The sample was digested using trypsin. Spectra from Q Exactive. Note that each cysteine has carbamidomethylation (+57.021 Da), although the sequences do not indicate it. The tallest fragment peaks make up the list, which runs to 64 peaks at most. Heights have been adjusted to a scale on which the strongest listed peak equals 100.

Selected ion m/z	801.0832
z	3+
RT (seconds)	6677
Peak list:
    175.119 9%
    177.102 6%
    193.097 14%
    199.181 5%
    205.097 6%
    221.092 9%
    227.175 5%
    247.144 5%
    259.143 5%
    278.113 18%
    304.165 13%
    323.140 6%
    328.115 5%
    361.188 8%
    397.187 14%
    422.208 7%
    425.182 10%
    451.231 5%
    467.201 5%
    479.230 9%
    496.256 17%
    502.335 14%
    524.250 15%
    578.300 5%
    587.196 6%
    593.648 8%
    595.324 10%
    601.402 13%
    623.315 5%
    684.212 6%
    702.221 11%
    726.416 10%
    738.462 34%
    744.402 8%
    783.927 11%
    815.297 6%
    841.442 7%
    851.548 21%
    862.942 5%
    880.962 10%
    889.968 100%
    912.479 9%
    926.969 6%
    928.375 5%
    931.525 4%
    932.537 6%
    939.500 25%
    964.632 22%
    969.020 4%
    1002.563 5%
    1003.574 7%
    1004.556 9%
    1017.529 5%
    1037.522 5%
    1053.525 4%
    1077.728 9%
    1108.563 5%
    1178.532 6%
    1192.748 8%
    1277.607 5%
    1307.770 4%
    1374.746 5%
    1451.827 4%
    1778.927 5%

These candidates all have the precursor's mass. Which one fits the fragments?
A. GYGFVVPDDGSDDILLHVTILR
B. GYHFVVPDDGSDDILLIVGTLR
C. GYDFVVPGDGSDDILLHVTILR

Candidate A. Totals of matched b and y ions: 20 for A, 2 for B and 13 for C.

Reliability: 99%
Identified fragments: 175.12 y1 +R, 502.34 y4 +TIL, 601.40 y5 +V, 738.46 y6 +H, 851.55 y7 +L, 964.63 y8 +L, 1192.75 y10 +DI, 1307.77 y11 +D, 1451.83 y13 +GS, 726.42 y13++, 783.93 y14++ +D, 841.44 y15++ +D, 1778.93 y16 +P, 889.97 y16++, 939.50 y17++ +V, 221.09 b2 +GY, 278.11 b3 +G, 425.18 b4 +F, 524.25 b5 +V, 623.32 b6 +V, 880.96 y16-H2O++, 193.10 a2, 397.19 a4, 496.26 a5, 595.32 a6, 177.10 GF-CO internal, 199.18 IL-CO internal, 205.10 GF internal, 227.18 IL internal, 247.14 FV internal, 304.17 GFV internal, 328.12 PDD internal, 587.20 PDDGSD internal